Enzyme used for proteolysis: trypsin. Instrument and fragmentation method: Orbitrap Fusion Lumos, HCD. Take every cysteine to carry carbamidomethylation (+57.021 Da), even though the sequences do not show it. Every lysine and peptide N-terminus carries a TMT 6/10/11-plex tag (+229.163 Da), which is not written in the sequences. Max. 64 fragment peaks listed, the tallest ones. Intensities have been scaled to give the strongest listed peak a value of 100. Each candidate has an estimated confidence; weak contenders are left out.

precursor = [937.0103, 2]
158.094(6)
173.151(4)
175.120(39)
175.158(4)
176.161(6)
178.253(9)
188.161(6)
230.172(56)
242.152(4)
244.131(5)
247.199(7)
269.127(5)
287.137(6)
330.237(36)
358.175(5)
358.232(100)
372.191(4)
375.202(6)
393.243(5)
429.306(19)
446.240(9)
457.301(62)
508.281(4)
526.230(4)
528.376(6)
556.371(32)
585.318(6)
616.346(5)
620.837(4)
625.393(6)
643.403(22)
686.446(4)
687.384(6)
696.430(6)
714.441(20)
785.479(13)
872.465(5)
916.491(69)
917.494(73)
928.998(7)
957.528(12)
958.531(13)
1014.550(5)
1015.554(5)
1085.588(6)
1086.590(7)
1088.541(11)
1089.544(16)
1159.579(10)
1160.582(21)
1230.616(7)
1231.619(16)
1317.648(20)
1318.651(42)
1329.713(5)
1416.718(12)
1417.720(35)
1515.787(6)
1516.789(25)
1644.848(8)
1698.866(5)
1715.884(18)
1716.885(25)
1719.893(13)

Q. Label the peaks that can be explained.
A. 175.120 is y1, 375.202 is y3, 446.240 is y4, 616.346 is y6, 687.384 is y7, 916.491 is y10, 1088.541 is y12, 1159.579 is y13, 1230.616 is y14, 1317.648 is y15, 1416.718 is y16, 1515.787 is y17, 358.232 is b1, 457.301 is b2, 556.371 is b3, 643.403 is b4, 714.441 is b5, 785.479 is b6, 957.528 is b8, 1014.550 is b9, 1085.588 is b10, 158.094 is y1-NH3, 287.137 is y2-NH3, 358.175 is y3-NH3, 625.393 is b4-H2O, 696.430 is b5-H2O, 330.237 is a1, 429.306 is a2, 528.376 is a3, 686.446 is a5, 242.152 is internal-AAV, 244.131 is internal-ATA, 230.172 is intact tag, 917.494 is y10 iso1, 958.531 is b8 iso1, 1015.554 is b9 iso1, 1086.590 is b10 iso1

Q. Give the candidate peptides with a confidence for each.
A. {"QVVSAAGDGATAAVAAER": "near certain, 99%"}

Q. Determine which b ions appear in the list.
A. b1, b2, b3, b4, b5, b6, b8, b9 and b10.

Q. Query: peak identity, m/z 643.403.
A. Peak at m/z 643.403, assigned b4: the first 4 residues (QVVS), charge 1+.

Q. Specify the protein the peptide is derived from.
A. FAD-dependent pyridine nucleotide-disulphide oxidoreductase (Dhaf_0851, B8FX28), residues 287 to 304; it is shared, with other genes numbering 1.

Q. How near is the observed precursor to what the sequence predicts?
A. m/z (calc) = 937.0025; error = +8.4 ppm.